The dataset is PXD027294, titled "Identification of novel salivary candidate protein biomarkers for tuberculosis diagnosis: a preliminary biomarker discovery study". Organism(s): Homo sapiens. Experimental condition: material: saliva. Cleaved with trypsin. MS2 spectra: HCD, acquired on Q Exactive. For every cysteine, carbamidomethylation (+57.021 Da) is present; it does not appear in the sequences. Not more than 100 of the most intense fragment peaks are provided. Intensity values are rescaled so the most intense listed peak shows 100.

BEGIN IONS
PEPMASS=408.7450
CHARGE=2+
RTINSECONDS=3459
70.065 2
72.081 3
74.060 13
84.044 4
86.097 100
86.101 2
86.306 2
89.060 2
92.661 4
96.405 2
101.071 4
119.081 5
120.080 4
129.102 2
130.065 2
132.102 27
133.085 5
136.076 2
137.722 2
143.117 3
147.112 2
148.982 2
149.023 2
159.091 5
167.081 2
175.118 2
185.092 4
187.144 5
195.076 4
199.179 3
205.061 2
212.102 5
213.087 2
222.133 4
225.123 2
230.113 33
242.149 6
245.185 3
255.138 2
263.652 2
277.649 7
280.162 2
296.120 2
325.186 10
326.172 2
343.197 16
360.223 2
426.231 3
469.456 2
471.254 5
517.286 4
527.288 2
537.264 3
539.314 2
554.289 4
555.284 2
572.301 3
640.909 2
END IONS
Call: TQLQTLI
Conf.: 98%
Modifications: none
Calculated monoisotopic mass: 815.4753 Da
Mass error: +0.2 ppm
Matched intensity: 68%
Bond coverage: 5 of 6
Order not shown by the fragments: T1-Q2
Assignments:
132.102  y1
245.185  y2
230.113  b2
343.197  b3
471.254  b4
572.301  b5
212.102  b2-H2O
213.087  b2-NH3
325.186  b3-H2O
326.172  b3-NH3
554.289  b5-H2O
74.060  a1
242.149  internal-QL
84.044  imm(Q-NH3)
86.097  imm(L/I)
101.071  imm(Q)